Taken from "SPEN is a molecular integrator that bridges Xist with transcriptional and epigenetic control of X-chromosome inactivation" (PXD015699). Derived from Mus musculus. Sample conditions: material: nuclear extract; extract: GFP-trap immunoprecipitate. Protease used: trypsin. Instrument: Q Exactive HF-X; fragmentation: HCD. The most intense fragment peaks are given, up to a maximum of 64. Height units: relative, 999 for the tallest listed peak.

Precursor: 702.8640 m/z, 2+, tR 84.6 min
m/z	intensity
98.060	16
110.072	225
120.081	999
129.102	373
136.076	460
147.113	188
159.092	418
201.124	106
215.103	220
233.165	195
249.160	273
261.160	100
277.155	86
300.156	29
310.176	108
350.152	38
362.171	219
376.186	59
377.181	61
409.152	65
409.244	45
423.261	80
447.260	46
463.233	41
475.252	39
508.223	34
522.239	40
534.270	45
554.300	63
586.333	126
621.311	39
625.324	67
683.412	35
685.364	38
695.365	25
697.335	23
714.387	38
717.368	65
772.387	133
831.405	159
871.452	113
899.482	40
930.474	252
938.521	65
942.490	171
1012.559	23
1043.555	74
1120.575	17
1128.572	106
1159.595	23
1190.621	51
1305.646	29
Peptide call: VDFLVNYMLYK
ID confidence: 0.99
Modified residues: none
Formula: C68H101N13O17S
Calculated mass: 1403.7159 Da
Explained intensity: 68%
Bond coverage: 10 of 10
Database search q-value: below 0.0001
Protein's organism: Mus musculus
Neutral mass: 1403.713 Da
Residues the ladder does not order: none
Annotated peaks:
F immonium: 120.081
Y immonium: 136.076
y1-H2O: 129.102
internal LY-CO: 249.160
y7: 930.474
b2: 215.103
b3: 362.171
internal FL-CO: 233.165
y1: 147.113
y6: 831.405
y2: 310.176
internal FL: 261.160
internal LY: 277.155
y3: 423.261
y8: 1043.555
y5: 717.368
internal NYM: 409.152
y4: 554.300
internal VNY: 377.181
internal DFL: 376.186
y9: 1190.621
a4: 447.260
internal NYML: 522.239
b4: 475.252
internal VNYM: 508.223
y10: 1305.646